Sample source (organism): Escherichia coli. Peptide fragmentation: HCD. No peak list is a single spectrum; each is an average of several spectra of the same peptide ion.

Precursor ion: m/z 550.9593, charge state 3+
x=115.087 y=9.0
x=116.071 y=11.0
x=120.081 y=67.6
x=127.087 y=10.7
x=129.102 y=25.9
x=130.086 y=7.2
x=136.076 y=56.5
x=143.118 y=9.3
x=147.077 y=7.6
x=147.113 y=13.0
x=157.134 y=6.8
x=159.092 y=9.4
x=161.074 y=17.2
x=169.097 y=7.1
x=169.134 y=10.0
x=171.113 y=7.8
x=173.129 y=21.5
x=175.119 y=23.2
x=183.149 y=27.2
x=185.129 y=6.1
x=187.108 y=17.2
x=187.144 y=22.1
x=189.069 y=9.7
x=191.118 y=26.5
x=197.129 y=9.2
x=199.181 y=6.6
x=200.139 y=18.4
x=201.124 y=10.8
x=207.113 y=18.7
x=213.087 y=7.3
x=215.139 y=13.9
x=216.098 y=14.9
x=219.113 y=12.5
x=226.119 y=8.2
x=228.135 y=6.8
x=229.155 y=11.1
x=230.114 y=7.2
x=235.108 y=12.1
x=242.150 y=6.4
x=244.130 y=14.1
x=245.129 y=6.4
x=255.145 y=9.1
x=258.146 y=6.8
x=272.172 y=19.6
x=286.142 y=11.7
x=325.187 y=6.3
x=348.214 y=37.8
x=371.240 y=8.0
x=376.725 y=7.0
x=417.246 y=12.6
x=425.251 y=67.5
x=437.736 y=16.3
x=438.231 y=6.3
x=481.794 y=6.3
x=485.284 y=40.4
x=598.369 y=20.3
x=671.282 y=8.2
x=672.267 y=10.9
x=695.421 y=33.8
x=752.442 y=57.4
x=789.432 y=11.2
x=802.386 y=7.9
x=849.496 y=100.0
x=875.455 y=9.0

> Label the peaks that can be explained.
a2 at 161.074 | internal VP-CO at 169.134 | y1 at 175.119 | b2 at 189.069 | internal VP at 197.129 | internal LN-CO at 200.139 | internal NT at 216.098 | internal LN at 228.135 | y2-NH3 at 255.145 | y2 at 272.172 | internal EGV at 286.142 | internal PLN at 325.187 | y6++ at 348.214 | y3 at 371.240 | y7++ at 376.725 | y8++ at 425.251 | y9++ at 481.794 | y4 at 485.284 | y5 at 598.369 | b7-H2O at 671.282 | b7-NH3 at 672.267 | y6 at 695.421 | y7 at 752.442 | y8 at 849.496

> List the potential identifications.
GMNTEGVLPGPLNVPR (prob. 99%)

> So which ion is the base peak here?
m/z 849.496, ion y8, the last 8 residues (PGPLNVPR), charge 1+.

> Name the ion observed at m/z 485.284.
m/z 485.284 is assigned as y4, that is, the last 4 residues (NVPR), charge 1+.